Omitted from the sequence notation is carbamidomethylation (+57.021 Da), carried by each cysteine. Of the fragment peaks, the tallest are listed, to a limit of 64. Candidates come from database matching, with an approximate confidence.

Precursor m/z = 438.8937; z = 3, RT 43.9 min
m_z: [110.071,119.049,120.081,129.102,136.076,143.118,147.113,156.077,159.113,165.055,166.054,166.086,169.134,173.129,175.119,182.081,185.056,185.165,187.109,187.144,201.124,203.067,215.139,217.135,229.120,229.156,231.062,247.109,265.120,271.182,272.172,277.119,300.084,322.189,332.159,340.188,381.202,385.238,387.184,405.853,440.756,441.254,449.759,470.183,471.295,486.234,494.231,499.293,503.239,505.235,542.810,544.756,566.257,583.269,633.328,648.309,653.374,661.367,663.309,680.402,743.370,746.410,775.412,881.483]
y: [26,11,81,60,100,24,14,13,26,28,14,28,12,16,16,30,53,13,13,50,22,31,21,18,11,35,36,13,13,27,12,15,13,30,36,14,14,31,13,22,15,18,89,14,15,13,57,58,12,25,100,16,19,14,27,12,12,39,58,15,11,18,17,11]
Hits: {"DDSVEVEIRPR": "confident"}
PTMs: none
Monoisotopic mass: 1313.6575 Da
Mass error: +1.3 ppm
Intensity explained: 26%
Bonds covered: 7 of 10
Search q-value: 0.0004
Protein: Dolichyl-diphosphooligosaccharide--protein glycosyltransferase subunit 1 (rpn1, Q8AYB9)
Neutral mass: 1313.659 Da
Specificity: one end was not made by the enzyme
Peak labels: 175.119 -> y1 | 272.172 -> y2 | 271.182 -> y4++ | 385.238 -> y6++ | 449.759 -> y7++ | 499.293 -> y8++ | 542.810 -> y9++ | 231.062 -> b2 | 653.374 -> y5-NH3 | 881.483 -> y7-NH3 | 440.756 -> y7-H2O++ | 300.084 -> b3-H2O | 203.067 -> a2

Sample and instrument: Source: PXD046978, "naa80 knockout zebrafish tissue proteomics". The analysed material came from Danio rerio. Experimental condition: material: gut; genotype: wild type. Digestion enzyme: trypsin. The peptide ions were fragmented by HCD; the mass spectrometer was Orbitrap Exploris 480.